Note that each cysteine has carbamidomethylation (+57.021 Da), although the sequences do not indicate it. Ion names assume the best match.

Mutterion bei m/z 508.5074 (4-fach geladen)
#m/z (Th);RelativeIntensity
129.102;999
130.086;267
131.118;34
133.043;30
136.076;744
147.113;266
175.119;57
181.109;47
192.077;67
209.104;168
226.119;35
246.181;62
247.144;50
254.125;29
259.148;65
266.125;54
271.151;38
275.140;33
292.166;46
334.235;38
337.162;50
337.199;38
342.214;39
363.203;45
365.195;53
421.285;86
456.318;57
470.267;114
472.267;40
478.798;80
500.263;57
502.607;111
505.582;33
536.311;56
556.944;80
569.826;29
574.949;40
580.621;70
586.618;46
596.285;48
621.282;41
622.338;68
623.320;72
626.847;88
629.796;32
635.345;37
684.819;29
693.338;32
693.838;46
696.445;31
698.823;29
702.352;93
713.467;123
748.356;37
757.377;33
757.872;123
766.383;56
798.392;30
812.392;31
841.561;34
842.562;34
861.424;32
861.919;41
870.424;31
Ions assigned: y(1)-H2O (129.102); y(1)-NH3 (130.086); Imm-C(cam) (133.043); Imm-Y (136.076); y(1) (147.113); int. AH-CO (181.109); int. AH (209.104); y(2) (246.181); int. HQ (266.125); b(2)-NH3 (275.140); b(2) (292.166); int. AHQ (337.162); int. KAH (337.199); b(3) (363.203); y(7)(2+) (421.285); y(4) (456.318); a(4) (472.267); y(8)(2+) (478.798); b(4) (500.263); y(9)(2+) (536.311); y(14)(3+) (556.944); y(15)(3+) (580.621); y(11)(2+) (622.338); y(16)(3+) (623.320); y(12)-NH3(2+) (693.838); y(6)-NH3 (696.445); y(12)(2+) (702.352); y(6) (713.467); y(13)-H2O(2+) (757.377); y(13)-NH3(2+) (757.872); y(13)(2+) (766.383); y(7) (841.561); y(7) isotope (842.562); y(15)-H2O(2+) (861.424); y(15)-NH3(2+) (861.919); y(15)(2+) (870.424)
Match: YKAHQCGDDDKTRPLVK
Confidence: secure
Mods: only the fixed ones | Theoretical neutral mass: 2030.0004 Da | Explained intensity: 76% | Cleavages seen: 13 of 16 | From protein: Telomerase RNA component interacting RNase (TRIR, Q9BQ61) | Taxon: Homo sapiens | Measured neutral mass: 2030.000 Da

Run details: Material from Homo sapiens was analysed. The sample: clinical group: histologically normal; time: fetal; material: liver; extract: basic reversed-phase peptide fractionation; method: basic reversed-phase fractionation, LTQ Orbitrap Elite; fraction: 09. Protein digestion was performed with trypsin. Fragmentation by HCD.